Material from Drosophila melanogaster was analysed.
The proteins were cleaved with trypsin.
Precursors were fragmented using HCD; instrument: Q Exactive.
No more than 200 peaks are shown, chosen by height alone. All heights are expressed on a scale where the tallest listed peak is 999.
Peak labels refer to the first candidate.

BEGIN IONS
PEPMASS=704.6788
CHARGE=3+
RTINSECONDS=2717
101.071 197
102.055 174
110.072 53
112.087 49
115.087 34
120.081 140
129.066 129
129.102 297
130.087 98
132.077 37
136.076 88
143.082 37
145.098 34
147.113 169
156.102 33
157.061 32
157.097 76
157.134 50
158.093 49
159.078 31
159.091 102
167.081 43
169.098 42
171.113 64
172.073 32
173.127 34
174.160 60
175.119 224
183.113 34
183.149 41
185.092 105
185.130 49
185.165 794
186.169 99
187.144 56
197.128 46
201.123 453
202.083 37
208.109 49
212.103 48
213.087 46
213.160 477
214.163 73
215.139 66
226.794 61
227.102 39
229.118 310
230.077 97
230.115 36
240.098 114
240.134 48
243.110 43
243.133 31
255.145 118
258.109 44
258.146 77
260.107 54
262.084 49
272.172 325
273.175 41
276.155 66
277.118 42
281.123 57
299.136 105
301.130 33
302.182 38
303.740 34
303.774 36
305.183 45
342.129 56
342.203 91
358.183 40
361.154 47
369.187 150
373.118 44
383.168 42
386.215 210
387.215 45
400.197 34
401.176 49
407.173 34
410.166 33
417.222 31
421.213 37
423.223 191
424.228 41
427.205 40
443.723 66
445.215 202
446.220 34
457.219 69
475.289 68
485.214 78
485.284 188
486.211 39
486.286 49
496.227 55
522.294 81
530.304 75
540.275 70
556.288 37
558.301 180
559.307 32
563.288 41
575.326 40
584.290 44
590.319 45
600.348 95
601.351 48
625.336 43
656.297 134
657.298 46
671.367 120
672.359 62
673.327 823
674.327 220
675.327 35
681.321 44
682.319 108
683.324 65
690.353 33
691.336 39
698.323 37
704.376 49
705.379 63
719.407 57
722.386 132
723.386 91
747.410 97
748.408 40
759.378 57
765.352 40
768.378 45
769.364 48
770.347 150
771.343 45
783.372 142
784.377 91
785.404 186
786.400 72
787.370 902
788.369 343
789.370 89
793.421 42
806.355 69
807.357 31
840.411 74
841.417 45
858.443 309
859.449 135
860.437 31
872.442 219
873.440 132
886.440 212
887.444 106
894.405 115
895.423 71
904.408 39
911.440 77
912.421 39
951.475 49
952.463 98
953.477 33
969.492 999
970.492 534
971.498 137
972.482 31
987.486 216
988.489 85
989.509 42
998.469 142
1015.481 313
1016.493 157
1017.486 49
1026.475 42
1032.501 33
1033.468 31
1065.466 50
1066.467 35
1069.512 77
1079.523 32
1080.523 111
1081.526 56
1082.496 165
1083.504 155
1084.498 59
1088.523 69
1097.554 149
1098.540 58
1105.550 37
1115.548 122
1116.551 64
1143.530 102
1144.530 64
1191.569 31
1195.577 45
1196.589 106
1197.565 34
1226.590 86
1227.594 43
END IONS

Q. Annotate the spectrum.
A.
m/z 175.119: y1
m/z 272.172: y2
m/z 386.215: y3
m/z 485.284: y4
m/z 671.367: y5
m/z 785.404: y6
m/z 872.442: y7
m/z 969.492: y8
m/z 1097.554: y9
m/z 1226.590: y10
m/z 358.183: b3
m/z 445.215: b4
m/z 558.301: b5
m/z 673.327: b6
m/z 787.370: b7
m/z 886.440: b8
m/z 443.723: b8^2+
m/z 1015.481: b9
m/z 1143.530: b10
m/z 158.093: y1-NH3
m/z 255.145: y2-NH3
m/z 369.187: y3-NH3
m/z 768.378: y6-NH3
m/z 951.475: y8-H2O
m/z 952.463: y8-NH3
m/z 1080.523: y9-NH3
m/z 540.275: y9-H2O^2+
m/z 427.205: b4-H2O
m/z 656.297: b6-NH3
m/z 769.364: b7-H2O
m/z 770.347: b7-NH3
m/z 912.421: b16-NH3^2+
m/z 417.222: a4
m/z 530.304: a5
m/z 759.378: a7
m/z 858.443: a8
m/z 987.486: a9
m/z 1115.548: a10
m/z 157.097: int PS-CO
m/z 167.081: int PS-H2O
m/z 173.127: int SL-CO
m/z 183.113: int SL-H2O
m/z 185.092: int PS
m/z 201.123: int SL
m/z 202.083: int SN
m/z 212.103: int NP
m/z 229.118: int LD
m/z 230.077: int DN
m/z 230.115: int EQ-CO
m/z 240.098: int EQ-H2O
m/z 258.109: int EQ
m/z 281.123: int PSN-H2O
m/z 299.136: int PSN
m/z 301.130: int NW
m/z 400.197: int NWV
m/z 485.214: int PSNW
m/z 698.323: int PSNWVN
m/z 101.071: immonium Q
m/z 102.055: immonium E
m/z 112.087: immonium R-NH3
m/z 159.091: immonium W
m/z 273.175: y2 isotope
m/z 387.215: y3 isotope
m/z 446.220: b4 isotope
m/z 486.286: y4 isotope
m/z 559.307: b5 isotope
m/z 657.298: b6-NH3 isotope
m/z 674.327: b6 isotope
m/z 675.327: b6 2nd isotope
m/z 788.369: b7 isotope
m/z 789.370: b7 2nd isotope
m/z 859.449: a8 isotope
m/z 873.440: y7 isotope
m/z 887.444: b8 isotope
m/z 970.492: y8 isotope
m/z 971.498: y8 2nd isotope
m/z 988.489: a9 isotope
m/z 1016.493: b9 isotope
m/z 1081.526: y9-NH3 isotope
m/z 1116.551: a10 isotope
m/z 1144.530: b10 isotope
m/z 1227.594: y10 isotope

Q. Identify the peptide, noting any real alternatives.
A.
- RSNSLDNVEQPSNWVNPR - confident
Likely interfering peptide: IVIGNQTC[Carbamidomethyl]VFEK, charge 2, m/z 704.37; its peaks: y1 147.113, b2 213.160, y2 276.155, y3 423.223, y4 522.294, y6 783.372, y9 1082.496, y10 1195.577